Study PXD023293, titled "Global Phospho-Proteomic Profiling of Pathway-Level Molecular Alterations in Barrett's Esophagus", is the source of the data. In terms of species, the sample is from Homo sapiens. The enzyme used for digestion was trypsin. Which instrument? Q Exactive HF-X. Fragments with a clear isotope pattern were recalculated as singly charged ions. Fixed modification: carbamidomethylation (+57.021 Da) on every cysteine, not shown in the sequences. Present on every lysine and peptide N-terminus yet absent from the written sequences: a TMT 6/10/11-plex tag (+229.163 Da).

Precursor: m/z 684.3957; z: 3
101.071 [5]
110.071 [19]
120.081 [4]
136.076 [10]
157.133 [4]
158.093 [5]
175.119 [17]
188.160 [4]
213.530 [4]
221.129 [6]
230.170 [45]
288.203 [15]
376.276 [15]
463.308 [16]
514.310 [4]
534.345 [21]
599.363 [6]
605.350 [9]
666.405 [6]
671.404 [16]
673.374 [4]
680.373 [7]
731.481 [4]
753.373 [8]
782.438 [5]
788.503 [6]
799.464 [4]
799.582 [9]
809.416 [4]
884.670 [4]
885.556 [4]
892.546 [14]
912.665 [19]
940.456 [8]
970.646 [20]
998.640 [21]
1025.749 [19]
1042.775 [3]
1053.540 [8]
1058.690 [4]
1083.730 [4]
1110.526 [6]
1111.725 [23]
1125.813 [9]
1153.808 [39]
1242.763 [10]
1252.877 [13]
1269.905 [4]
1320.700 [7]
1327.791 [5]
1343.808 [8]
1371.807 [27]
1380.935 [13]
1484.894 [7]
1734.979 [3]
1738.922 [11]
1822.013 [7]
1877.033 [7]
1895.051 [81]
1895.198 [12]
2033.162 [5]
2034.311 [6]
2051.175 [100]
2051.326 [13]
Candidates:
1) SGKGPILMELQTYR, confident
Precursor error: +0.1 ppm
Neutral mass: 2050.165 Da
Peak labels:
101.07 → imm. Q
136.08 → imm. Y
158.09 → y1-NH3
175.12 → y1
230.17 → cleaved tag
680.37 → y5
731.48 → b3
788.50 → b4
809.42 → y6
885.56 → b5
940.46 → y7
970.65 → a6
998.64 → b6
1053.54 → y8
1083.73 → a7
1111.73 → b7
1242.76 → b8
1320.70 → y11
1343.81 → a9
1371.81 → b9
1484.89 → b10
1734.98 → y13
2051.18 → prec